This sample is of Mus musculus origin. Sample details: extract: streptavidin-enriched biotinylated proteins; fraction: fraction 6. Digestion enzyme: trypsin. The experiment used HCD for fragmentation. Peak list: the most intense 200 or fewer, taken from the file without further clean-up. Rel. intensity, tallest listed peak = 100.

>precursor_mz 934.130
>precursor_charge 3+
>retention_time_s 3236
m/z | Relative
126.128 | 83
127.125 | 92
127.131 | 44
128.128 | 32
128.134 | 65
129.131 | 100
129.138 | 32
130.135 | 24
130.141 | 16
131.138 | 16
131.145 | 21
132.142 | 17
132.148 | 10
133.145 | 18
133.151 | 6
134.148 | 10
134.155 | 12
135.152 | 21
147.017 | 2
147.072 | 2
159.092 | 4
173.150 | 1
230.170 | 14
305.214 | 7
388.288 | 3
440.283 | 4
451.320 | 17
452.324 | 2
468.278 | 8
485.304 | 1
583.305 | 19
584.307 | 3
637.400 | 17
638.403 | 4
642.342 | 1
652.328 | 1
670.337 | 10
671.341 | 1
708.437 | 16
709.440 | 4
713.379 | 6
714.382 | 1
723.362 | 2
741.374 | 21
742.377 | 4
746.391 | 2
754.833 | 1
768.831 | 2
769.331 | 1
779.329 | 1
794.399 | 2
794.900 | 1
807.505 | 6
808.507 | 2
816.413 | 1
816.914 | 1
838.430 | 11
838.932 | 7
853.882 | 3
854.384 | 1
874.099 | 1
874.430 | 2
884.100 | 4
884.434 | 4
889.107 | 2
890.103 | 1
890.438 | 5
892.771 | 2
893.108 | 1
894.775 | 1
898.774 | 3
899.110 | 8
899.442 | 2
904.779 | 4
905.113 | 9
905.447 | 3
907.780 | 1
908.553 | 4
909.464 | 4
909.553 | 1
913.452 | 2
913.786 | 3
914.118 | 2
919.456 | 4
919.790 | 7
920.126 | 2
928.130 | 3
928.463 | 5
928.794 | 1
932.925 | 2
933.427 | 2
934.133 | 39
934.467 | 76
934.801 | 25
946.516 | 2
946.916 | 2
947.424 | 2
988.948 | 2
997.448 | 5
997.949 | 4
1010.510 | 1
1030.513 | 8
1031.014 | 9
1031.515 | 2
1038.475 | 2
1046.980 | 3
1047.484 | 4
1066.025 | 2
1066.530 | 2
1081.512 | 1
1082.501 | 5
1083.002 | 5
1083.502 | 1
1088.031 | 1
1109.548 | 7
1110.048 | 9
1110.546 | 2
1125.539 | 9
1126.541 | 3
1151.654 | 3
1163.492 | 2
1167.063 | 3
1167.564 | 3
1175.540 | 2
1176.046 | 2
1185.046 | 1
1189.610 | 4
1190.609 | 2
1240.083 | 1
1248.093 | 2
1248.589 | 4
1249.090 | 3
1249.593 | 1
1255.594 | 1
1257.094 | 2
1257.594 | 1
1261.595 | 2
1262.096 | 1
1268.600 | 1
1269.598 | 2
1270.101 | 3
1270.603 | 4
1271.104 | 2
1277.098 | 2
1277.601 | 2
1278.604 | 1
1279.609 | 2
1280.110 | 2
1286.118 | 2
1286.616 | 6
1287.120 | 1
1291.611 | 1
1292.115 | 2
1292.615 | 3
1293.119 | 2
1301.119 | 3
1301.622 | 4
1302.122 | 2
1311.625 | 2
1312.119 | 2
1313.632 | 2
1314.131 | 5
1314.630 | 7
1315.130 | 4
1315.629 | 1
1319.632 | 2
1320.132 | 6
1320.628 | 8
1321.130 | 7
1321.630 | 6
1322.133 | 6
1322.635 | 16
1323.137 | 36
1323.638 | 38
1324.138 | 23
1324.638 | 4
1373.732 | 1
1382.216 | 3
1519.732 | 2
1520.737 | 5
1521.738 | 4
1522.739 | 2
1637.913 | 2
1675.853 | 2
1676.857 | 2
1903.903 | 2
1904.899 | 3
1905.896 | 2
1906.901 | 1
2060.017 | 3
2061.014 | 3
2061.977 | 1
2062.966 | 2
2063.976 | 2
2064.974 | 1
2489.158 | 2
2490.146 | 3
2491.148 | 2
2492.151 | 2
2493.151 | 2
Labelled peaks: -
Suggested sequence: unidentified
Neutral mass: 2799.368 Da